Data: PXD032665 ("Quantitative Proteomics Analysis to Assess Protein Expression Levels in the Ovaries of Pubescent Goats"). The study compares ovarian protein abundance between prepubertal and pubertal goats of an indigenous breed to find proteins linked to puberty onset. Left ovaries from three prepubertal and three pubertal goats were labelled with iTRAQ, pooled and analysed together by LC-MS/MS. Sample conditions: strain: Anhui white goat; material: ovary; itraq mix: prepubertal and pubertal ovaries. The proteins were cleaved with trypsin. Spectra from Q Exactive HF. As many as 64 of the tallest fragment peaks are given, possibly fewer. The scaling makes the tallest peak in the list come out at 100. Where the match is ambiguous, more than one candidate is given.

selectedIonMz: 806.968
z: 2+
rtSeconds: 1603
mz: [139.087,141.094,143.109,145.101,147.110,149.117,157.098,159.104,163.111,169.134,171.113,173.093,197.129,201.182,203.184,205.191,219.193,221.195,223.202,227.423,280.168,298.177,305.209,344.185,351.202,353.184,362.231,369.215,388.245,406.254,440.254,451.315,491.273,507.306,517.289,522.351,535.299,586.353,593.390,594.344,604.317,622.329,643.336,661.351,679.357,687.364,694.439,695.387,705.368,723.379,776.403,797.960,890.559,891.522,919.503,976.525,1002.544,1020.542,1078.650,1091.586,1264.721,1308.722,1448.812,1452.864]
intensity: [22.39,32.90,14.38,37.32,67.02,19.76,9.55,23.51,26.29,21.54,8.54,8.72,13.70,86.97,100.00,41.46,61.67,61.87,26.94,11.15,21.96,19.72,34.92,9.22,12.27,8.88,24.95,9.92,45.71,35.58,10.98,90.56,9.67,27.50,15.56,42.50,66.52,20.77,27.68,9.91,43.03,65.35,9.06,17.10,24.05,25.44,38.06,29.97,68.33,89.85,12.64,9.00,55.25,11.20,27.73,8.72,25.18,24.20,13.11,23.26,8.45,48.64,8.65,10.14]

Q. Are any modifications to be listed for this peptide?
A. Yes. Modification(s): an iTRAQ 8-plex tag on the N-terminus and an iTRAQ 8-plex tag on K10.

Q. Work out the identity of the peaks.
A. 451.315 is y1 +K(itraq8); 522.351 is y2 +A; 593.390 is y3 +A; 694.439 is y4 +T; 890.559 is y6 +PV; 1078.650 is y8 +ST; 406.254 is b1 +(itraq8)-T; 535.299 is b2 +E; 622.329 is b3 +S; 723.379 is b4 +T; 919.503 is b6 +PV; 1020.542 is b7 +T; 1091.586 is b8 +A; 517.289 is b2-H2O; 604.317 is b3-H2O; 705.368 is b4-H2O; 1002.544 is b7-H2O; 507.306 is a2; 594.344 is a3; 695.387 is a4; 797.960 is precursor-H2O²⁺; 169.134 is int(PV-CO); 173.093 is int(TA); 197.129 is int(PV); 298.177 is int(TPV); 369.215 is int(PVTA); 305.209 is cleaved tag

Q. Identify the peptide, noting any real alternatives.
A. (itraq8)-TESTPVTAAK(itraq8) - secure, 99%

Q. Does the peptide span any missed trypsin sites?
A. None present.

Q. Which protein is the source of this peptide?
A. Coatomer subunit gamma (A0A8C2XYG0), residues 753 to 762; number of other genes with the same peptide: 1.

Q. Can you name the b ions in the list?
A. b1, b2, b3, b4, b6, b7 and b8.

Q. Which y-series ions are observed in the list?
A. y1, y2, y3, y4, y6 and y8.